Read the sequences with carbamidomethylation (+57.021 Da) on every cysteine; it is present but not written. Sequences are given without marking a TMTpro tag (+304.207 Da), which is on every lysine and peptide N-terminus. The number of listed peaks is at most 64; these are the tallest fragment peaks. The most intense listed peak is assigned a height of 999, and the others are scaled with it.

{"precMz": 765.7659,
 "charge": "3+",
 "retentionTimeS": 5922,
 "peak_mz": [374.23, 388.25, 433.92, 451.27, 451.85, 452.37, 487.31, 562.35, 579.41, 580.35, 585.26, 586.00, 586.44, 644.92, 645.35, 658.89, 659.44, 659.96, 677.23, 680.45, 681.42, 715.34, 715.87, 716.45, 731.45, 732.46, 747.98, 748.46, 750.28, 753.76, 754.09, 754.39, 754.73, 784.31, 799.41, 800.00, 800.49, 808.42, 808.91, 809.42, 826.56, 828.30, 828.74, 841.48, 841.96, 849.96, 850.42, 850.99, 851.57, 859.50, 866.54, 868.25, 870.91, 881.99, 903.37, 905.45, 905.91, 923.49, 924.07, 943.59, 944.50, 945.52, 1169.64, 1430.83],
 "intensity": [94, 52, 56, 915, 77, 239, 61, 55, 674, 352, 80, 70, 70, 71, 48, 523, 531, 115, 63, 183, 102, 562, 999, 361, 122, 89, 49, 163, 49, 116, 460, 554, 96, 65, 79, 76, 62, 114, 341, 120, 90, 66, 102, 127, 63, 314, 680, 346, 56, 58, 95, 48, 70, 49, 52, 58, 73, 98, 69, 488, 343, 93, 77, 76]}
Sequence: TYNFLPEFLVSTQK
P(correct): 0.99
Modified residues: only the fixed ones | Elemental formula: C96[13C]14H169N19[15N]4O29 | Calculated mass: 2294.2808 Da | Error: -2.1 ppm | Explained intensity: 44% | Taxon: Homo sapiens | Measured neutral mass: 2294.276 Da
Peak identities: y5^2 433.92, y1 451.27, y2-17 562.35, y2 579.41, b7^2 585.26, b8^2 658.89, y9^2 677.23, y3 680.45, y3 isotope 681.42, b9^2 715.87, b11-18^2 799.41, b11^2 808.91, b12-18^2 849.96, y5 866.54, b13^2 923.49, b5 943.59, b5 isotope 944.50, b7 1169.64

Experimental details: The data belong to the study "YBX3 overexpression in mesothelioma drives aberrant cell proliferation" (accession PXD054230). The sample was taken from Homo sapiens. The sample: material: cultured cells; mixed conditions: mesothelioma patient-derived cell lines 7T, 8T, 13T and healthy primary control cells. Digestion of the proteins employed trypsin. Instrument = Orbitrap Fusion Lumos; fragmentation = CID. The fragment scans are low resolution (about ±0.5 m/z).